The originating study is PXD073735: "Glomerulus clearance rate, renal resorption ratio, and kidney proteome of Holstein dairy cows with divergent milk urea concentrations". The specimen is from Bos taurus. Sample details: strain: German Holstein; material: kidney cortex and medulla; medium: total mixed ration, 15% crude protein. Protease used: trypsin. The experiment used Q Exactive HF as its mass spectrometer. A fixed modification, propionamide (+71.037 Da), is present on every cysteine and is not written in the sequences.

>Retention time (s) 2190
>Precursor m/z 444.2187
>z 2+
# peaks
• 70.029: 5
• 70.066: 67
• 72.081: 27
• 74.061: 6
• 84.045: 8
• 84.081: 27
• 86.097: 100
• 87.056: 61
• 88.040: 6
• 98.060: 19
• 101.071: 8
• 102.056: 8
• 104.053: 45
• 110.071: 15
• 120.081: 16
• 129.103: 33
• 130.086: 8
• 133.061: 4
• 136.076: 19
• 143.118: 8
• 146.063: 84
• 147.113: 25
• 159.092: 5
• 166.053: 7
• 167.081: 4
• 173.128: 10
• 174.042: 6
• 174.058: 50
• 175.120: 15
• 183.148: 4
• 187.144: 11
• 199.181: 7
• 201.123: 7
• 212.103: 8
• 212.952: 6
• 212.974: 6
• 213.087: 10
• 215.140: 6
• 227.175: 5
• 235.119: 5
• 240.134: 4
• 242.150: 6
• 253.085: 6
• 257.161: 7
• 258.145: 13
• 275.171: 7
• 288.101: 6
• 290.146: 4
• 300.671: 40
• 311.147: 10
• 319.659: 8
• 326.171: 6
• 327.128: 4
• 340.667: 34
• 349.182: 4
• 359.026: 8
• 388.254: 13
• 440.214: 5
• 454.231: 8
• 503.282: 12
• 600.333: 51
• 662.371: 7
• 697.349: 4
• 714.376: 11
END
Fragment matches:
147.113 y1 +K
275.171 y2 +Q
388.254 y3 +L
503.282 y4 +D
600.333 y5 +P
300.671 y5^2
714.376 y6 +N
174.058 b1 +[Acetyl]-M
288.101 b2 +N
129.103 y1-18
130.086 y1-17
257.161 y2-18
258.145 y2-17
697.349 y6-17
349.182 y6-17^2
146.063 a1
212.103 int NP
213.087 int PD
242.150 int LQ
326.171 int PDL
327.128 int NPD
440.214 int NPDL
454.231 int PDLQ
70.066 P immonium
84.045 Q-17 immonium
84.081 K-17 immonium
86.097 L/I immonium
87.056 N immonium
88.040 D immonium
101.071 Q immonium
104.053 M immonium
Suggested sequence: [Acetyl]-MNPDLQK (confident)
PTMs: acetylation on the N-terminus | Theoretical neutral mass: 886.4219 Da | Precursor mass error: +1.1 ppm | Bonds covered: 6 of 6 | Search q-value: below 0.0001 | Species: Bos taurus | Order not shown by the fragments: none